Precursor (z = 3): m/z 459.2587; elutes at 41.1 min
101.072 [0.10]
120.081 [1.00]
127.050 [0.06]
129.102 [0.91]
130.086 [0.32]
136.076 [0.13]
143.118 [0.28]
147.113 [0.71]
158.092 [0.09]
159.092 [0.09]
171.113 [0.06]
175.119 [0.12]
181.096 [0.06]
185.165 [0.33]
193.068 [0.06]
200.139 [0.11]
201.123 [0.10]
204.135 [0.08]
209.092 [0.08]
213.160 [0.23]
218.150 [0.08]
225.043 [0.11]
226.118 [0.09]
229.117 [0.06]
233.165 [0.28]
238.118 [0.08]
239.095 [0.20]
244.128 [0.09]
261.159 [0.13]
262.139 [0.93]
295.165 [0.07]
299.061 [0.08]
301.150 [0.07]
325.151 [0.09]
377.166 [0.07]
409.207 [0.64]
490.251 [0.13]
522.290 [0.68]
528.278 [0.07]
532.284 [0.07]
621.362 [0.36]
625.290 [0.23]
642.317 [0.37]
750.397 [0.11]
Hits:
* [Carbamidomethyl]-DKLNNLVLFDK (45%)
* DK[Carbamidomethyl]LNNLVLFDK (20%)
* D[Carbamidomethyl]KLNNLVLFDK (10%)
The peaks do not settle the modification site.
Observed mass: 1374.754 Da
Assigned peaks for the leading candidate: 120.08: immonium F, 129.10: y(1)-H2O, 130.09: y(1)-NH3, 147.11: y(1), 185.17: int. LV-CO, 213.16: int. LV, 233.17: int. LF-CO, 244.13: y(2)-H2O, 261.16: int. LF, 262.14: y(2), 301.15: b(2), 409.21: y(3), 522.29: y(4), 528.28: b(4), 621.36: y(5), 625.29: b(5)-NH3, 642.32: b(5)

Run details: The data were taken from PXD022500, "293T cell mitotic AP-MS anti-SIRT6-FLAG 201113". This sample is of Homo sapiens origin. Proteolysis: trypsin. Data were collected with HCD fragmentation on Q Exactive HF.